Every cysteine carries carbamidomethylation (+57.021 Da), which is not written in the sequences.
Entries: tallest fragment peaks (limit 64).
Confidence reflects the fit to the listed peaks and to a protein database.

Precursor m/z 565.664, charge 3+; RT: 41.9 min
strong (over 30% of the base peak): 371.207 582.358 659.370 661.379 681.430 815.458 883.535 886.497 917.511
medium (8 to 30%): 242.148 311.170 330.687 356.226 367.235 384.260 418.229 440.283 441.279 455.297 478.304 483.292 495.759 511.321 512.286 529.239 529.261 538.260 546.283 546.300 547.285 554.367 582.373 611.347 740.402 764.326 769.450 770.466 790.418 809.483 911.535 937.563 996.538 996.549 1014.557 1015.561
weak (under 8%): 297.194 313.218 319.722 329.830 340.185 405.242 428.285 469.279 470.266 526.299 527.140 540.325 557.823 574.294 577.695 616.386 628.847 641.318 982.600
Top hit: VVALGAAVQAGVLQGDVK - 99%
Modifications: none | Monoisotopic mass: 1693.9727 Da | Backbone bonds with an ion: 9 of 17 | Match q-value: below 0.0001 | Organism: Caulobacter vibrioides | Precursor neutral mass: 1693.970 Da | Cleavage: one end was not made by the enzyme | Residues whose order the peaks leave open: V1-G5, G11-V12, G15-K18
Labelled peaks: [(418.23, "y(4)+"), (546.28, "y(5)+"), (659.37, "y(6)+"), (815.46, "y(8)+"), (886.50, "y(9)+"), (1014.56, "y(10)+"), (440.28, "b(5)+"), (511.32, "b(6)+"), (582.36, "b(7)+"), (681.43, "b(8)+"), (809.48, "b(9)+"), (529.26, "y(5)-NH3+"), (371.21, "y(7)-NH3++"), (996.55, "y(10)-H2O+"), (740.40, "y(16)-NH3++"), (554.37, "a(7)+"), (242.15, "internal LQ"), (1015.56, "y(10)+ M+1")]

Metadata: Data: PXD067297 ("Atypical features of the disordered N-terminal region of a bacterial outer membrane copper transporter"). Sample origin: Caulobacter vibrioides NA1000. Experimental condition: strain: NA1000; medium: PYE. The enzyme used for digestion was trypsin. MS used: timsTOF Pro.